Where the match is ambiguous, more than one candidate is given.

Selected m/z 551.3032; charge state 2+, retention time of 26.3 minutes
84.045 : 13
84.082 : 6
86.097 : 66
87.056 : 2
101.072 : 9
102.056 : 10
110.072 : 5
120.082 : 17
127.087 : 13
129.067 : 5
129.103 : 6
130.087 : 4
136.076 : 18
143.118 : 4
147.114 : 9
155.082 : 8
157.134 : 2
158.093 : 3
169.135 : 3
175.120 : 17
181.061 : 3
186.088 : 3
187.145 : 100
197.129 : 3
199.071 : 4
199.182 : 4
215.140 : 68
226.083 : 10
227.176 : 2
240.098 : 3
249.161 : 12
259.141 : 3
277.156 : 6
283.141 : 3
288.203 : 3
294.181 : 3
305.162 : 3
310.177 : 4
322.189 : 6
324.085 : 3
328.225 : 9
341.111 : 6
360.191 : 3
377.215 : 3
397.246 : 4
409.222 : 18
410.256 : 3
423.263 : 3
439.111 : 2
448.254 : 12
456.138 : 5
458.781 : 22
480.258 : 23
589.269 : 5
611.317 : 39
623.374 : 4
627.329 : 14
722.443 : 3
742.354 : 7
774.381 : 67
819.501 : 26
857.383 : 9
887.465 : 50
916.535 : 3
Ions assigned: 86.097 (imm. L/I); 136.076 (imm. Y); 158.093 (y1-17); 175.120 (y1); 187.145 (a2); 197.129 (b2-18); 199.182 (int LI-28); 215.140 (b2); 227.176 (int LI); 249.161 (int IY-28); 259.141 (y2-17); 277.156 (int IY); 328.225 (b3); 611.317 (y5); 774.381 (y6); 887.465 (y7)
Ranked matches:
* TLIYATYTR: 95%
Chemical formula: C51H80N12O15; Calculated mass: 1100.5866 Da; Matched intensity: 58%; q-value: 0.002; Protein match: Immmunoglobulin lambda light chain variable region (IGL, A0A0A1E6E2); Position in protein: 67-75; Neutral mass: 1100.592 Da; Residues whose order the peaks leave open: T1-L2, A5-T8
Looks chimeric with: ENDDFASFR, charge 2, m/z 550.74; its peaks: 322.189 (y2); 409.222 (y3); 480.258 (y4); 627.329 (y5); 742.354 (y6); 857.383 (y7)

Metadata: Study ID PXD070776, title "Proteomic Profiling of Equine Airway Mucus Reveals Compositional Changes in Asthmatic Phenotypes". The sample comes from Equus caballus. Recorded for this sample: material: airway mucus from bronchoalveolar lavage fluid; extract: Alcian Blue precipitated mucus pellet, FASP tryptic digest. Cleaved with trypsin. Spectra from Q Exactive HF, fragmentation method HCD.